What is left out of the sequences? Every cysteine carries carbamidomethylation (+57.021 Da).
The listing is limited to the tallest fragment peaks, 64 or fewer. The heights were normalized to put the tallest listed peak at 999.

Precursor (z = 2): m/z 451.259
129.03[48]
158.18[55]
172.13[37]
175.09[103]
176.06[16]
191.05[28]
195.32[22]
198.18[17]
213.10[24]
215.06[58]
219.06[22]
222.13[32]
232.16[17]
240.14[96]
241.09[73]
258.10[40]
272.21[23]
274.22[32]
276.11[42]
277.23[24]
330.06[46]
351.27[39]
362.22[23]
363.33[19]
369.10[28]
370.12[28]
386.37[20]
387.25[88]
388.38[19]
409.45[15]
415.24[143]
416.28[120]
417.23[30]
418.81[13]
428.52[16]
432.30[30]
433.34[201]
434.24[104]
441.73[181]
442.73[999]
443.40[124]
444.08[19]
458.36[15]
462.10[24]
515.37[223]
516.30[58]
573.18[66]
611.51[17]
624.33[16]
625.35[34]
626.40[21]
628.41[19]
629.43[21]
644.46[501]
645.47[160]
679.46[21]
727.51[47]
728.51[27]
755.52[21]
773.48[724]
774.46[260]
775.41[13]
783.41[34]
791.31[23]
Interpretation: KEEGAIVR 99%
Modified residues: none; Theoretical neutral mass: 900.5029 Da; Bond coverage: 4 of 7; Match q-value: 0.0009; Organism: Thermaerobacillus caldiproteolyticus; Observed mass: 900.503 Da; Order not fixed by the main ion series: E3-I6
Matched peaks: 175.09 [y1]; 274.22 [y2]; 644.46 [y6]; 773.48 [y7]; 727.51 [b7]; 158.18 [y1-NH3]; 755.52 [y7-H2O]; 240.14 [b2-H2O]; 370.12 [b3-NH3]; 387.25 [b3 or y3]; 515.37 [y5 or b5]; 442.73 [p-H2O++]; 645.47 [y6 isotope]; 728.51 [b7 isotope]; 774.46 [y7 isotope]

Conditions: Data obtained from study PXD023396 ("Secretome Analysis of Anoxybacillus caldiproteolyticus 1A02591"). Organism: Thermaerobacillus caldiproteolyticus. The sample was digested using trypsin. Fragmentation: CID; instrument: LTQ Orbitrap Elite. Low-resolution MS/MS; allow 0.5 m/z on fragment masses.